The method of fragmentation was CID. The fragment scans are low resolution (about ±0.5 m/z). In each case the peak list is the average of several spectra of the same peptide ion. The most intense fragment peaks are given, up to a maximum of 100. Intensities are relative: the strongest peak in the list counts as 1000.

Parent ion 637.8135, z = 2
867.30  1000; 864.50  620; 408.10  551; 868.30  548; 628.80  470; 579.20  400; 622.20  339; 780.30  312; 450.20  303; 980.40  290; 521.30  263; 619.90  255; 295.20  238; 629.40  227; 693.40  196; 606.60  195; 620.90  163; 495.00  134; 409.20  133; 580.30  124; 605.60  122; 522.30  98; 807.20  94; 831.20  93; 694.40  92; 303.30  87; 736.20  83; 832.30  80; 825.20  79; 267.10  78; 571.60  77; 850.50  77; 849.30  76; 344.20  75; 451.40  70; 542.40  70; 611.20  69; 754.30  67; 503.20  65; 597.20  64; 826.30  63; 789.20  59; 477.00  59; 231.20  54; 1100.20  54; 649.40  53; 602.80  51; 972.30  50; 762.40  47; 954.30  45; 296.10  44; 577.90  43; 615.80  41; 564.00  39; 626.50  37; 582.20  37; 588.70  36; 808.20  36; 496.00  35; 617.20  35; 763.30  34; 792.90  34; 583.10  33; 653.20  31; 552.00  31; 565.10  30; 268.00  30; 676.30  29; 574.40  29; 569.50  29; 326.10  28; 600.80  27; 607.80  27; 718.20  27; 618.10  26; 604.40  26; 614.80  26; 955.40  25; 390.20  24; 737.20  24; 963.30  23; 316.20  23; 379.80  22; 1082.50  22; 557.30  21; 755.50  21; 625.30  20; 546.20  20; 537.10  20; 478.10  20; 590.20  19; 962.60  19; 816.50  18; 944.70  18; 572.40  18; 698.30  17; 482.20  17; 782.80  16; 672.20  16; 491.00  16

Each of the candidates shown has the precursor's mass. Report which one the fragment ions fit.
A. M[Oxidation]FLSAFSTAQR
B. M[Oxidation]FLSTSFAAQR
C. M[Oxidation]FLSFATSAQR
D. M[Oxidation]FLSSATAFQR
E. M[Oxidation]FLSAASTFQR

D

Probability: 99%
Fragment assignments: 867.30 y8; 408.10 b3; 868.30 y8 M+1; 628.80 precursor-H2O^2; 622.20 y5; 780.30 y7; 450.20 y3; 980.40 y9; 521.30 y4; 295.20 b2; 693.40 y6; 495.00 b4; 409.20 b3 M+1; 522.30 y4 M+1; 807.20 b8-H2O; 694.40 y6 M+1; 736.20 b7-H2O; 825.20 b8; 267.10 a2; 849.30 y8-H2O; 451.40 y3 M+1; 754.30 b7; 503.20 y4-H2O; 972.30 b9; 762.40 y7-H2O; 954.30 b9-H2O; 582.20 b5; 808.20 b8-H2O M+1; 496.00 b4 M+1; 653.20 b6; 676.30 y6-NH3; 955.40 b9-H2O M+1; 737.20 b7-H2O M+1; 1082.50 b10-H2O